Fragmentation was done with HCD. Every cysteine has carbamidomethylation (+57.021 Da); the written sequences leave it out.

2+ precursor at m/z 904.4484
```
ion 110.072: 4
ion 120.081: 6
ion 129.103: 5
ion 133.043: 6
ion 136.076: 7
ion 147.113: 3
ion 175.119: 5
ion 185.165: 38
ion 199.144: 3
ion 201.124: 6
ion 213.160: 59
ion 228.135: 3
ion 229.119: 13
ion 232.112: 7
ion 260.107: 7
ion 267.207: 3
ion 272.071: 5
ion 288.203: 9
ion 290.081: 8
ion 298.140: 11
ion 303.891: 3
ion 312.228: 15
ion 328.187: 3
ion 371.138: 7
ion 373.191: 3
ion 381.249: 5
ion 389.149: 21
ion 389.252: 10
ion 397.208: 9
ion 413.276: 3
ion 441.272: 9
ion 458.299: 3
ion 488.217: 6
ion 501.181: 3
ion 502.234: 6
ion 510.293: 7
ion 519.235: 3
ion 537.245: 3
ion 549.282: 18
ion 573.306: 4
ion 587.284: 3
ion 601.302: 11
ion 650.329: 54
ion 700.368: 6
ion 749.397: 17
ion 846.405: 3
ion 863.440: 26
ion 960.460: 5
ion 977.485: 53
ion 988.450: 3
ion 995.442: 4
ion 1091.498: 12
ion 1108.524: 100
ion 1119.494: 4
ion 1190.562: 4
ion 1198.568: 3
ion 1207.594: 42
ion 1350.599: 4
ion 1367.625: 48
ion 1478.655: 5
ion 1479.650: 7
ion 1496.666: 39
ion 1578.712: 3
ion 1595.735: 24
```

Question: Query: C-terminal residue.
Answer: L/I, leucine or isoleucine.

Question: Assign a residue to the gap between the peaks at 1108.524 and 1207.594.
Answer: Difference 99.070, in line with valine (V) (residue mass 99.068).

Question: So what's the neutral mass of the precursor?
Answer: By the relation M = (m/z − 1.00728) × 2, M is 1806.882 Da.

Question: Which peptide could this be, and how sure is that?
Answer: LVVECVMNNVTCTRI
Confidence in the match: high, 99%

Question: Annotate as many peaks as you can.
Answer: 133.043 imm. C(cam); 185.165 a2; 199.144 internal-VV; 201.124 internal-VT; 213.160 b2; 229.119 internal-VE; 232.112 internal-CV-CO; 260.107 internal-CV; 272.071 internal-EC-H2O; 288.203 y2; 290.081 internal-EC; 312.228 b3; 328.187 internal-VVE; 371.138 internal-VEC-H2O; 389.149 internal-VEC; 389.252 y3; 413.276 a4; 441.272 b4; 488.217 internal-VVEC; 519.235 internal-TCTR; 549.282 y4; 573.306 a5; 601.302 b5; 650.329 y5; 700.368 b6; 749.397 y6; 863.440 y7; 960.460 y8-NH3; 977.485 y8; 1091.498 y9-NH3; 1108.524 y9; 1190.562 y10-NH3; 1207.594 y10; 1350.599 y11-NH3; 1367.625 y11; 1478.655 y12-H2O; 1479.650 y12-NH3; 1496.666 y12; 1578.712 y13-NH3; 1595.735 y13

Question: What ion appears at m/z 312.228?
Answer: Assignment for m/z 312.228: b3, i.e. the first 3 residues (LVV), charge 1+.

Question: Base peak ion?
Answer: For m/z 1108.524, the assignment is y9: the last 9 residues (MNNVTCTRI), charge 1+.

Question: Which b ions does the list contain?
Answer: b2, b3, b4, b5 and b6.